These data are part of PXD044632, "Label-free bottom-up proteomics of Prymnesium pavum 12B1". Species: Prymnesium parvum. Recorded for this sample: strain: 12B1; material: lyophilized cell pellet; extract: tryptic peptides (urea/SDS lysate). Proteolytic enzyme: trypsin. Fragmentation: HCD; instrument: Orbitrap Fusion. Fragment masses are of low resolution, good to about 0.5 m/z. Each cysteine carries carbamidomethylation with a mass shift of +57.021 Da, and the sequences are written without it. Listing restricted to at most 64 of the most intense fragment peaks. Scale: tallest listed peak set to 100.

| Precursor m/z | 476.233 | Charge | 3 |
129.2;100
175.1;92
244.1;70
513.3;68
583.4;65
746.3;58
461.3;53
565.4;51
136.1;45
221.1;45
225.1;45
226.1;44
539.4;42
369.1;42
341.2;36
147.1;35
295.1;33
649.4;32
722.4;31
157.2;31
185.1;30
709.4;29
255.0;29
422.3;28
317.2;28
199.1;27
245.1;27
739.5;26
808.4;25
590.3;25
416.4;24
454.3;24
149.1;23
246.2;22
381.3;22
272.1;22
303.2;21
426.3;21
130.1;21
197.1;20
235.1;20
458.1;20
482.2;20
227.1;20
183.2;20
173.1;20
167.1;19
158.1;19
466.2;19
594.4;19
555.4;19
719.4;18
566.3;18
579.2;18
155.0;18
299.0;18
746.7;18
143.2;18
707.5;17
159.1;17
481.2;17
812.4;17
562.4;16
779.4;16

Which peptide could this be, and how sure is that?
ALSHGLEEESAQR - 99%

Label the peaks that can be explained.
m/z 157.2: a2 or y1-H2O
m/z 167.1: b2-H2O
m/z 175.1: y1
m/z 185.1: b2
m/z 244.1: a3
m/z 272.1: b3
m/z 303.2: y2
m/z 461.3: y4
m/z 466.2: b5
m/z 481.2: y8 2+
m/z 579.2: b6
m/z 590.3: y5
m/z 719.4: y6

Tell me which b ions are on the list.
b2, b3, b5 and b6.

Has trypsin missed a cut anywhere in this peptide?
Zero missed sites.

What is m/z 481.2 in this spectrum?
The annotation at m/z 481.2 is y8 2+, which stands for the last 8 residues (LEEESAQR), charge 2+.